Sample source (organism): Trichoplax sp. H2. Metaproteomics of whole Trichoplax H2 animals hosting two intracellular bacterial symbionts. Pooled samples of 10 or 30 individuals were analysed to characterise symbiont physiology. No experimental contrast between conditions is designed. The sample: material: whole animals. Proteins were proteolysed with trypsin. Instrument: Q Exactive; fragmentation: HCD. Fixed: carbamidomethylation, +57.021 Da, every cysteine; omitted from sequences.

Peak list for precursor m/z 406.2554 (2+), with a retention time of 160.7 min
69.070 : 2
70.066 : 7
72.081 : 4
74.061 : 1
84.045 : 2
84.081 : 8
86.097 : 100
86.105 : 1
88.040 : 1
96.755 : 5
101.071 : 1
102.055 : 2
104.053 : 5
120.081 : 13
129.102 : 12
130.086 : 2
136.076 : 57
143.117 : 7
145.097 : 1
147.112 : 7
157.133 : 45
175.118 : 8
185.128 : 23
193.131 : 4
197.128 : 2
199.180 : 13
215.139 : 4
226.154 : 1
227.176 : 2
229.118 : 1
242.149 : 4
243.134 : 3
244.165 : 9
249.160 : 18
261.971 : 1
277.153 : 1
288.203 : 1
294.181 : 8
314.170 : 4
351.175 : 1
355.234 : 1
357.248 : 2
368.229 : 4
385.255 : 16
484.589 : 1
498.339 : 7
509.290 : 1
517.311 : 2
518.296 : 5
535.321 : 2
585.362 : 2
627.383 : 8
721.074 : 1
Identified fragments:
| m/z | ion |
|---|---|
| 175.12 | y1 +R |
| 288.20 | y2 +I |
| 385.26 | y3 +P |
| 498.34 | y4 +L |
| 243.13 | b2 +IE |
| 314.17 | b3 +A |
| 368.23 | y3-NH3 |
| 215.14 | a2 |
| 70.07 | imm. P |
| 84.05 | imm. E-H2O |
| 86.10 | imm. L/I |
| 102.06 | imm. E |
Call: IEALPIR
Conf.: 95%
Mods: none | Chemical formula: C37H66N10O10 | Share of listed intensity explained: 35% | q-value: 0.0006 | Protein: Deacetylase sirtuin-type domain-containing protein (TRIADDRAFT_52084, B3RLQ5) | Position in protein: 73-79